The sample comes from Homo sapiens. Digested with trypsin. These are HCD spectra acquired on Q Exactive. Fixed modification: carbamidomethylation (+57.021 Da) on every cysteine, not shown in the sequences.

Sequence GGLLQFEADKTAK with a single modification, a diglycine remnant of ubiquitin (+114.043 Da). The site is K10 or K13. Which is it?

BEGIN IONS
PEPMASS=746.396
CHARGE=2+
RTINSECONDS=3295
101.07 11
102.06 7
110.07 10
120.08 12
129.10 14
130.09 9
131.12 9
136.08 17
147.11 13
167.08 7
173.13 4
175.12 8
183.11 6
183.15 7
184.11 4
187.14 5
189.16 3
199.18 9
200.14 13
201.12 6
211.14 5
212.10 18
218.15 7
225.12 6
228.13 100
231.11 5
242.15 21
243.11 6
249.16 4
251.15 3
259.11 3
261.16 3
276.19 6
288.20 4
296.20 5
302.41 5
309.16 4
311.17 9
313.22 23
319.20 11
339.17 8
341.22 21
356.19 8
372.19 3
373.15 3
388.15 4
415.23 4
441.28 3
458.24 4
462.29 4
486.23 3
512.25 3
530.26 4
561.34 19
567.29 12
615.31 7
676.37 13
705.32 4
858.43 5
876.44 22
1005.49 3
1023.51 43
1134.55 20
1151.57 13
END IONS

y1 at 147.11, y2 at 218.15 and y3 at 319.20 can be matched with the modification on K10, but not with it on K13. Localized to K10: GGLLQFEADK(gg)TAK.

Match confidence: very strong, 99%
Ion assignments: 147.11: y1, 218.15: y2, 319.20: y3, 561.34: y4, 676.37: y5, 876.44: y7, 1023.51: y8, 1151.57: y9, 228.13: b3, 341.22: b4, 129.10: y1-H2O, 130.09: y1-NH3, 201.12: y2-NH3, 858.43: y7-H2O, 1134.55: y9-NH3, 567.29: y9-H2O++, 200.14: a3, 313.22: a4, 242.15: internal-LQ, 415.23: internal-K(gg)TA, 530.26: internal-ADK(gg)T, 101.07: immonium Q, 102.06: immonium E, 120.08: immonium F